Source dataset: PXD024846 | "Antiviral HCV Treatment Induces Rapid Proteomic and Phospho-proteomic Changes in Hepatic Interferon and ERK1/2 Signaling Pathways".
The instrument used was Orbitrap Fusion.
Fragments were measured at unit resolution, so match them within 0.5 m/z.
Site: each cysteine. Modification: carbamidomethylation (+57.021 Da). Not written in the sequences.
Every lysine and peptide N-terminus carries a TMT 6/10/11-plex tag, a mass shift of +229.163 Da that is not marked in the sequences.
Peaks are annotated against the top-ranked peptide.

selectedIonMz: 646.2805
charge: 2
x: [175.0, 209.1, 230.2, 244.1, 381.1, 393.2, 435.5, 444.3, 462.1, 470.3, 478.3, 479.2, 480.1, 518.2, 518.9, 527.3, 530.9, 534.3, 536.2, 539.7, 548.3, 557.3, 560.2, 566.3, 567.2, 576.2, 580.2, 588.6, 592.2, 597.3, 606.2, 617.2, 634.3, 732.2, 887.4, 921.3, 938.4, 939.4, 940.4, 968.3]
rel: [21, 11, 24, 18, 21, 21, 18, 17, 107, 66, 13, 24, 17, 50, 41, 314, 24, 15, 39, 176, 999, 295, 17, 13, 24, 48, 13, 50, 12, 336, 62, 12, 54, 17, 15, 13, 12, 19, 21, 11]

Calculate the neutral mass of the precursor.
Computed: 1290.546 Da. Method: (m/z − 1.00728) × 2.

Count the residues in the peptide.
Length: 7 residues.

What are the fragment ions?
y1 +R	175.0
y3 +HS(ph)	479.2
b1 +Y	393.2
y2-H3PO4	244.1
y3-H3PO4	381.1
y5-H3PO4	634.3
b2-H3PO4 or y3-NH3	462.1
parent-H3PO4^2	597.3

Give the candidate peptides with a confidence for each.
YS(ph)PRHS(ph)R
Est. probability: 99%

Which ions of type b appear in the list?
b1.

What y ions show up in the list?
y1 and y3.